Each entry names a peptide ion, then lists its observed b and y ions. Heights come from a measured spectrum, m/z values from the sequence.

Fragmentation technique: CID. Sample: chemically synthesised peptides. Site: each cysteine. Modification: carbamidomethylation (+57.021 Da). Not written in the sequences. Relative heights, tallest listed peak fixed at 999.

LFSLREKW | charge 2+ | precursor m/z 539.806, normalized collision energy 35
205.097 217 y1+
261.160 261 b2+
333.192 87 y2+
348.192 261 b3+
409.730 478 y6++
437.761 174 b7++
462.235 130 y3+
483.264 521 y7++
617.377 87 b5+
618.336 130 y4+
731.420 391 y5+
746.420 217 b6+
818.452 999 y6+
874.515 739 b7+
965.520 43 y7+

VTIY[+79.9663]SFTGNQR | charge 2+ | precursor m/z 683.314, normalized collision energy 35
201.123 10 b2+
303.178 50 y2+
314.207 10 b3+
417.220 100 y3+
474.242 490 y4+
526.714 10 y8++
557.237 270 b4+
575.290 370 y5+
583.255 999 y9++
633.779 220 y10++
644.269 70 b5+
722.358 230 y6+
791.338 90 b6+
809.390 509 y7+
892.385 140 b7+
949.407 50 b8+
1052.420 460 y8+
1063.450 60 b9+
1165.504 130 y9+
1191.508 90 b10+

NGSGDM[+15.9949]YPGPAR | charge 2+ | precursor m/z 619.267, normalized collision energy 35
259.104 40 b3+
343.209 60 y3+
400.230 90 y4+
404.195 10 y7++
431.152 50 b5+
490.219 20 y9++
497.283 999 y5+
533.735 170 y10++
562.245 140 y11++
578.188 70 b6+
660.346 270 y6+
741.251 140 b7+
807.382 130 y7+
838.304 20 b8+
895.325 30 b9+
922.409 60 y8+
979.430 260 y9+
1063.415 60 b11+
1066.462 40 y10+

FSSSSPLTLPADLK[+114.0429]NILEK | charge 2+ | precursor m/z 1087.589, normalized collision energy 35
389.239 20 y3+
616.366 30 y5+
627.856 10 y10++
807.388 10 b8+
839.991 140 y14++
858.504 30 y6+
883.507 20 y15++
920.472 60 b9+
927.023 20 y16++
950.015 10 b17++
970.539 20 y17++
971.588 90 y7+
1014.055 10 y18++
1157.652 20 y9+
1203.589 10 b12+
1254.705 999 y10+
1367.789 160 y11+
1468.837 90 y12+
1558.811 20 b14+
1581.921 10 y13+
1678.974 80 y14+
1785.938 20 b16+
1899.022 10 b17+

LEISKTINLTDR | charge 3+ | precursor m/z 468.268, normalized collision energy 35
175.119 10 y1+
243.134 150 b2+
356.218 20 b3+
391.194 30 y3+
450.263 40 b8++
480.777 10 y8++
504.278 10 y4+
524.293 100 y9++
571.345 20 b5+
580.835 999 y10++
614.843 20 b11++
618.321 30 y5+
645.357 110 y11++

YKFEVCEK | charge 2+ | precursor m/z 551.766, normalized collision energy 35
292.166 190 b2+
436.186 50 y3+
439.234 60 b3+
470.234 130 y7++
535.254 90 y4+
568.277 20 b4+
664.297 160 y5+
667.345 30 b5+
811.365 999 y6+
827.376 10 b6+
956.418 30 b7+